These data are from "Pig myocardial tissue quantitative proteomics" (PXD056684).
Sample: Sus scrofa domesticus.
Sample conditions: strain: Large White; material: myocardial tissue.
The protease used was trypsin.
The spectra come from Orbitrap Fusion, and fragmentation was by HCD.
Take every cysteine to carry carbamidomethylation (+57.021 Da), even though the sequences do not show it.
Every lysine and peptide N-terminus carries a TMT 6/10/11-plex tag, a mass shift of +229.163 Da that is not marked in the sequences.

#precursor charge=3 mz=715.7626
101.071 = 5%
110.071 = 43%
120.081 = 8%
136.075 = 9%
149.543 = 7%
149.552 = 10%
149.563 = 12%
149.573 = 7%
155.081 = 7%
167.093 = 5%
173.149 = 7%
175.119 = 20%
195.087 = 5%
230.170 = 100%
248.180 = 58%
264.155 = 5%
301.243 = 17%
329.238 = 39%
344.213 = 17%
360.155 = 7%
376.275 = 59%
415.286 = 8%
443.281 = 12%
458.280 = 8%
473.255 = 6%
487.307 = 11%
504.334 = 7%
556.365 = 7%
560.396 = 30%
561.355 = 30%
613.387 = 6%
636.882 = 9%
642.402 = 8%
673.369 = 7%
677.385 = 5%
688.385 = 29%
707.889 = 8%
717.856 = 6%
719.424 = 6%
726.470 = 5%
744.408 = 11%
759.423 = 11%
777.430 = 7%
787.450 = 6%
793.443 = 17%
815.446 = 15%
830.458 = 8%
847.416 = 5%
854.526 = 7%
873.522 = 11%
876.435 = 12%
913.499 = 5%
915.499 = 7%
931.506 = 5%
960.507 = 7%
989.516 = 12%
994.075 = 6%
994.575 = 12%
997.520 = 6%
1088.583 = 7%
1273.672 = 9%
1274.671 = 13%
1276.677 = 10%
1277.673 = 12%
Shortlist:
* NETVIEKPTDALK 99%
Mods: only the fixed ones; Stretches of unproven order: T3-V4, I5-E6, P8-D10, A11-L12
Ion assignments: whole tag = 230.170 | b1+ = 344.213 | y1+ = 376.275 | b2+ = 473.255 | y3+ = 560.396 | b7++ = 636.882 | b4+ = 673.369 | b10++ = 793.443 | y6+ = 873.522 | b6+ = 915.499